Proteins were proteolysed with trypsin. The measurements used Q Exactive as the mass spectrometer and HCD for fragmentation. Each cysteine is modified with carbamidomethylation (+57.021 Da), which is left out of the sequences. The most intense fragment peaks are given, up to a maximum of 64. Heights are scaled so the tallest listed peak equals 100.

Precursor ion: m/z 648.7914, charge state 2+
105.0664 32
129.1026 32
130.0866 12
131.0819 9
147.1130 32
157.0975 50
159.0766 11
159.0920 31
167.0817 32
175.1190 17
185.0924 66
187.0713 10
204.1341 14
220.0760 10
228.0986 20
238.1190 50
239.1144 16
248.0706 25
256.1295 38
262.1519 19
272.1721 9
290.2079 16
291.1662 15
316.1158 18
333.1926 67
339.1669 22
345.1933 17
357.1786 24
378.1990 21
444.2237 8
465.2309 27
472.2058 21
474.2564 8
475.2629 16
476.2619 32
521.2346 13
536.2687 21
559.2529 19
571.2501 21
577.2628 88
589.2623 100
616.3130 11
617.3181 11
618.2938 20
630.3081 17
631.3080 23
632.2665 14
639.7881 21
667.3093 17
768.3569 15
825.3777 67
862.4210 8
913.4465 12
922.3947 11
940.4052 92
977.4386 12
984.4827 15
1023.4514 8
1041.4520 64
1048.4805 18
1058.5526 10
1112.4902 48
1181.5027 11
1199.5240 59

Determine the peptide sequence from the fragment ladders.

Taking the precursor at m/z 648.7914 with its charge of 2+, we get a neutral mass of 1295.568 Da.

From a start of water plus a proton (19.018), the y ions read from the C-terminal end:
y1 147.1130: +128.0952 = K
y2 204.1341: +57.0211 = G
y3 291.1662: +87.0321 = S
y4 378.1990: +87.0328 = S
y5 465.2309: +87.0319 = S
y6 536.2687: +71.0378 = A
y7 667.3093: +131.0406 = M
y8 768.3569: +101.0476 = T
y9 825.3777: +57.0208 = G
y10 940.4052: +115.0275 = possibly D
y11 1041.4520: +101.0468 = T
y12 1112.4902: +71.0382 = A
y13 1199.5240: +87.0338 = S
Whole peptide (MH+) minus the last y ion: 97.05 = P

b series, read from the N-terminus, beginning at a proton (1.007):
b2 185.0924: +184.0851 = a mass that would fit P + S
b3 256.1295: +71.0371 = A
b4 357.1786: +101.0491 = T
b5 472.2058: +115.0272 = possibly D

So far the sequence reads PSAT[gap 115.0272]GTMASSSGK, with masses in place of the unread parts.

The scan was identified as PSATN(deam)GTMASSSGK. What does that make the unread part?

The gap of 115.0272 is N(deam), calculated 115.027.
Calculated mass 1295.566 Da; observed 1295.568 Da.

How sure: almost certain, 99%
Labelled peaks:
* 940.4052 = y10+
* 825.3777 = y9+
* 185.0924 = b2+
* 1041.4520 = y11+
* 1199.5240 = y13+
* 238.1190 = b3-H2O+
* 157.0975 = a2+
* 1112.4902 = y12+
* 256.1295 = b3+
* 147.1130 = y1+
* 167.0817 = b2-H2O+
* 129.1026 = y1-H2O+
* 465.2309 = y5+
* 357.1786 = b4+
* 339.1669 = b4-H2O+
* 472.2058 = b5+
* 639.7881 = parent-H2O++
* 378.1990 = y4+
* 536.2687 = y6+
* 667.3093 = y7+
* 768.3569 = y8+
* 291.1662 = y3+
* 204.1341 = y2+
* 521.2346 = y11++
* 130.0866 = y1-NH3+
* 1181.5027 = y13-H2O+
* 922.3947 = y10-H2O+
* 159.0766 = int. SA
* 131.0819 = int. SA-CO
* 1023.4514 = y11-H2O+